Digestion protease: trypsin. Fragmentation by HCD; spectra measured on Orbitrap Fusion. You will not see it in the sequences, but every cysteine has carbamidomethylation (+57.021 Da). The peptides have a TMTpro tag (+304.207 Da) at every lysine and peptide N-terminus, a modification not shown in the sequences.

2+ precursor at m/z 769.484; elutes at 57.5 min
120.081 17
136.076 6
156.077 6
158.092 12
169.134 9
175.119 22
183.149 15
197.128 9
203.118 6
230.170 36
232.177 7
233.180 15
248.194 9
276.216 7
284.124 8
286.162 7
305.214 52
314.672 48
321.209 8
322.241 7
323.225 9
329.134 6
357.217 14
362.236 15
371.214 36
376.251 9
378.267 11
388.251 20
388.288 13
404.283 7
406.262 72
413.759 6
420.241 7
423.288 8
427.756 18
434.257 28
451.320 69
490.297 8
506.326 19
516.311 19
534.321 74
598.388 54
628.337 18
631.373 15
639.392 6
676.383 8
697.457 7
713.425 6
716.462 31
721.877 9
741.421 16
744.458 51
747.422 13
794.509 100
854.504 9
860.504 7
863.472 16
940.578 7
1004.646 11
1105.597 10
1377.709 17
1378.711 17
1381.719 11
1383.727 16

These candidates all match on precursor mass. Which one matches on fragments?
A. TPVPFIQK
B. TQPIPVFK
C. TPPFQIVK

Answer: B
Count the b and y ions that match: 2 for A, 10 for B and 3 for C.

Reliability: 0.99
Peaks accounted for: imm. F 120.081, internal-PV-CO 169.134, internal-PV 197.128, tag ion 305.214, a1+ 378.267, b1+ 406.262, y1+ 451.320, a2+ 506.326, b2-H2O+ 516.311, b2+ 534.321, y2+ 598.388, b3+ 631.373, y3+ 697.457, a4+ 716.462, b4+ 744.458, y4+ 794.509, b6+ 940.578, y6+ 1004.646
Further peaks fit a co-eluting peptide: EIEAITQAGFR, charge 2, m/z 769.93; its peaks: y1+ 175.119, b3+ 676.383, b4+ 747.422, b5+ 860.504, y8+ 863.472, y10+ 1105.597